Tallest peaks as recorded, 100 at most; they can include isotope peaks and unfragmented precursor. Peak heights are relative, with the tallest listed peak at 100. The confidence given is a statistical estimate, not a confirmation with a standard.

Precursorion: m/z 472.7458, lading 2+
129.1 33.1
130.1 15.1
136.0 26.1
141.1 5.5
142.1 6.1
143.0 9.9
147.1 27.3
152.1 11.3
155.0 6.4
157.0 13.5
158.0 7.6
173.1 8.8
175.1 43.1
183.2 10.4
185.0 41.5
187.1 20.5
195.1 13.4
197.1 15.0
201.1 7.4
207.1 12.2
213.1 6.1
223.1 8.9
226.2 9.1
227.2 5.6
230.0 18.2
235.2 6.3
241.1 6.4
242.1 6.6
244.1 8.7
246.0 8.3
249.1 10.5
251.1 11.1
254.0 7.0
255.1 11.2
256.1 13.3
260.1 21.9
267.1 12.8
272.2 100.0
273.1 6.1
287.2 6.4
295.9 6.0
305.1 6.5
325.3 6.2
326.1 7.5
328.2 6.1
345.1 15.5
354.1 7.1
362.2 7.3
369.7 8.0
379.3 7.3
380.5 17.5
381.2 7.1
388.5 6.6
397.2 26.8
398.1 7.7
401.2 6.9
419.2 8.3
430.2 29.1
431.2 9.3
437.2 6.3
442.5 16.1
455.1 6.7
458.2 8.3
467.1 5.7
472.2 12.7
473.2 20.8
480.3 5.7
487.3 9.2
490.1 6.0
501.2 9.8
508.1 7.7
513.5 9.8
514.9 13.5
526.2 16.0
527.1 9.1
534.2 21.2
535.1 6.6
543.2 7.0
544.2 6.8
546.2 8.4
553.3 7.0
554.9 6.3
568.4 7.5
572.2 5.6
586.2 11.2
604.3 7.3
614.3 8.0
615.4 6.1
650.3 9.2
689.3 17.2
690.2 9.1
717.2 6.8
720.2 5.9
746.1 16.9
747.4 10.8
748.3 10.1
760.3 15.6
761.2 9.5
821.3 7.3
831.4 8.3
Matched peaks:
- y1, 147.1
- y2, 260.1
- y3, 397.2
- y4, 526.2
- y5, 689.3
- y6, 760.3
- y7, 831.4
- b2, 185.0
- b3, 256.1
- y1-H2O, 129.1
- y2-H2O, 242.1
- b4-H2O, 401.2
- a2, 157.0
- Imm-Y, 136.0
- y3 iso1, 398.1
- y5 iso1, 690.2
- y6 iso1, 761.2
Best candidate: (ac)-AAAYEHLK
Posterior probability: 99%
Alternative assignments: none
Modifications: acetylation on the N-terminus
Molecular formula: C43H65N11O13
Monoisotopic mass: 943.4763 Da
Mass error: +0.8 ppm
Intensity explained: 25%
Bonds covered: 7 of 7
Taxon: Mus musculus

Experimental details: The sample derives from Mus musculus. The study asks how inhibiting Hsp90 in the spinal cord changes mu-opioid receptor signaling and morphine pain relief in mice. For proteomics, spinal cord lysates from mice treated intrathecally with the Hsp90 inhibitor 17-AAG or with vehicle (3 mice each) were compared by label-free quantitative proteomics. Recorded for this sample: material: spinal cord lysate; extract: SDS-PAGE gel slice, in-gel trypsin digest. Data were collected on Orbitrap Fusion Lumos. Fragment m/z values are accurate only to about 0.5.